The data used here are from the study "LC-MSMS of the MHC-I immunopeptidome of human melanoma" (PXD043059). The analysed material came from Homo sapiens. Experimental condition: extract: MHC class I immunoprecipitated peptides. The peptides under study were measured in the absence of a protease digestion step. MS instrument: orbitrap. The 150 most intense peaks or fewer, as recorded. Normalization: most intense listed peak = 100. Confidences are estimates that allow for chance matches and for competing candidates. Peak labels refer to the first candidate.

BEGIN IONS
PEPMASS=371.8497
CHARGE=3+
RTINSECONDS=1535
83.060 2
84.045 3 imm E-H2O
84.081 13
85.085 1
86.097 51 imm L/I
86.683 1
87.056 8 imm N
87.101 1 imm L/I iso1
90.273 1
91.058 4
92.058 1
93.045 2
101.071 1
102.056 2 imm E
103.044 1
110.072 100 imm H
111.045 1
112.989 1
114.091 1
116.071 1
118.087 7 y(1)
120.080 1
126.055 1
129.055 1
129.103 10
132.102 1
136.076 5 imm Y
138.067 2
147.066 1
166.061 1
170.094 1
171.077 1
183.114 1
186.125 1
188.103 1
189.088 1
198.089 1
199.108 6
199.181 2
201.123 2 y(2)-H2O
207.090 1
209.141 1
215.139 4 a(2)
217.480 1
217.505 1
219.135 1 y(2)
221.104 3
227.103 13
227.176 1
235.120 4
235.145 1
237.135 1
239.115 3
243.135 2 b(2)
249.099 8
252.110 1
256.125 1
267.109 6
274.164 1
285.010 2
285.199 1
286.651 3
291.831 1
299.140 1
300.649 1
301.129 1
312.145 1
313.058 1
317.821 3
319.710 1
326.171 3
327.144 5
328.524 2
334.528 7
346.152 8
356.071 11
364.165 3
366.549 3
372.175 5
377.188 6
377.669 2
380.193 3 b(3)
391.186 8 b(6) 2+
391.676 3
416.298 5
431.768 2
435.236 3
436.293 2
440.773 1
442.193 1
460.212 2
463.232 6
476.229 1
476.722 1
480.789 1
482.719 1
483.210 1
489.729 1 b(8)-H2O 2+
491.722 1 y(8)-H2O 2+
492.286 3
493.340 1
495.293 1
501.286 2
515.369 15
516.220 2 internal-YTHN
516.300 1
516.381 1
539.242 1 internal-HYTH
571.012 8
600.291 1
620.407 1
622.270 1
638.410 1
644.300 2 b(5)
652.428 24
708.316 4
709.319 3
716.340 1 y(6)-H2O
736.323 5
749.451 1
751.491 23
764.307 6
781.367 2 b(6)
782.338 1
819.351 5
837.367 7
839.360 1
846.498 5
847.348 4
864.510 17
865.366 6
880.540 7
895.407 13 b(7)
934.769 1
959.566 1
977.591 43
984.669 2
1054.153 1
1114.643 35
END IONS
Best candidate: LEHYTHNTV
Estimated probability: 98%
Modified residues: none
Chemical formula: C49H72N14O16
Monoisotopic mass: 1112.5251 Da
Precursor mass error: +2.0 ppm
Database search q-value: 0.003
Protein's organism: Homo sapiens
Precursor neutral mass: 1112.527 Da
Order not shown by the fragments: L1-E2, Y4-T5